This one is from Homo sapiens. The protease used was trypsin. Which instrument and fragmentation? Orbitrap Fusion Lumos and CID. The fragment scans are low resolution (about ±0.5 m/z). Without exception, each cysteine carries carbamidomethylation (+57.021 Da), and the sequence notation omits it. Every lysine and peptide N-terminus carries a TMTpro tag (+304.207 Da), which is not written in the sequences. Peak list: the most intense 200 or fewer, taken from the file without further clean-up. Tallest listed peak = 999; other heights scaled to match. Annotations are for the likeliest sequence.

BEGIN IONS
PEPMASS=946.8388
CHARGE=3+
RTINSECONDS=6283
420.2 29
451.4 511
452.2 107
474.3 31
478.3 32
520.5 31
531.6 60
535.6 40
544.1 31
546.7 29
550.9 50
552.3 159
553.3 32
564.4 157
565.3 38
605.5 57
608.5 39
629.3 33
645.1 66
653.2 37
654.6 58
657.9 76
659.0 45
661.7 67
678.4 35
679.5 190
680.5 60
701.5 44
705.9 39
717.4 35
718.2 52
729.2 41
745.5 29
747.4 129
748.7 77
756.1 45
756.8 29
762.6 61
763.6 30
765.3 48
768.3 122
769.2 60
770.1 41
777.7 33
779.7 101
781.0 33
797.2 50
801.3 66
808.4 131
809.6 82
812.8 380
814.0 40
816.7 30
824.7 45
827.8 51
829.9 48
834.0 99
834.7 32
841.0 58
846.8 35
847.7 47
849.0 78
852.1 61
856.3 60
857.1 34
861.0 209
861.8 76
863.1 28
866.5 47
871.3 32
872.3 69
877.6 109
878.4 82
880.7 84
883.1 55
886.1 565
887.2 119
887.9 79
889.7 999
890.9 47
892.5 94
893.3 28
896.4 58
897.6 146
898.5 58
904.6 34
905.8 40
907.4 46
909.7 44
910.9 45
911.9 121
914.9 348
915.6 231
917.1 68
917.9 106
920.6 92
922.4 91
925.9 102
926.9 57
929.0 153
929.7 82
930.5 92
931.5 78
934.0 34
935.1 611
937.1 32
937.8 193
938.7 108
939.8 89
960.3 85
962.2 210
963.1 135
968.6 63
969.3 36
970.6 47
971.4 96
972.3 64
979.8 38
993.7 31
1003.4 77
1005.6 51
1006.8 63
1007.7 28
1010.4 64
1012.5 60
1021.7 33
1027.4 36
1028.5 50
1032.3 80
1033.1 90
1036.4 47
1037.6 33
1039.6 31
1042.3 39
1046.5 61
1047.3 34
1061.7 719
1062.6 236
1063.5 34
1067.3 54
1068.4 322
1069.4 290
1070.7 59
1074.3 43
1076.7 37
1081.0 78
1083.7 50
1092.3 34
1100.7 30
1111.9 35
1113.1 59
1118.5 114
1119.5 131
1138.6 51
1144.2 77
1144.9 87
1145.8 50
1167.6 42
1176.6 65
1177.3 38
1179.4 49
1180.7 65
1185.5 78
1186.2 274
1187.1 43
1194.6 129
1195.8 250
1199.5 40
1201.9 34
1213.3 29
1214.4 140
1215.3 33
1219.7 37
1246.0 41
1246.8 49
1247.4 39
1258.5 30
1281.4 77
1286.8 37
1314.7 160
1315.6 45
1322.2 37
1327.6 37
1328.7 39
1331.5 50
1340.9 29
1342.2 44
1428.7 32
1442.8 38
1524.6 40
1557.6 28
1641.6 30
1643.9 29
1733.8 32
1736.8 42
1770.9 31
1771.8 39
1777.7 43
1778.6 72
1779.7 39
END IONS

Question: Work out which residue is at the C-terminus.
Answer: K (lysine).

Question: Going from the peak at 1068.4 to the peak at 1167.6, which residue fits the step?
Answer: Difference 99.2, in line with valine (V) (residue mass 99.1).

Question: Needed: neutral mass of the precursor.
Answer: 2837.495 Da = 3 × (m/z − 1.00728).

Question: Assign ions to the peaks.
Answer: 451.4: y1, 452.2: y1 isotope, 564.4: y2, 565.3: y2 isotope, 679.5: y3, 680.5: y3 isotope, 747.4: b4, 779.7: b12(2+), 808.4: y4, 812.8: y11(2+), 861.0: y12(2+), 880.7: y13-H2O(2+), 886.1: b14(2+), 889.7: y13(2+), 1061.7: b7, 1062.6: b7 isotope, 1068.4: y6, 1118.5: b8, 1167.6: y7, 1194.6: b19(2+), 1314.7: b10, 1315.6: b10 isotope, 1770.9: b14, 1771.8: b14 isotope

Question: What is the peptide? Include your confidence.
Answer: LESLSQVGPVNENVMEEDLK 0.99

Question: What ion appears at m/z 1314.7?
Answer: It is b10 at m/z 1314.7: the first 10 residues (LESLSQVGPV), charge 1+.

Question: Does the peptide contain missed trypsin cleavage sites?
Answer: Missed cleavages: none.

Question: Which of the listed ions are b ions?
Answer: b4, b7, b8, b10, b12, b14 and b19.

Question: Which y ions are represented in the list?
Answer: y1, y2, y3, y4, y6, y7, y11, y12 and y13.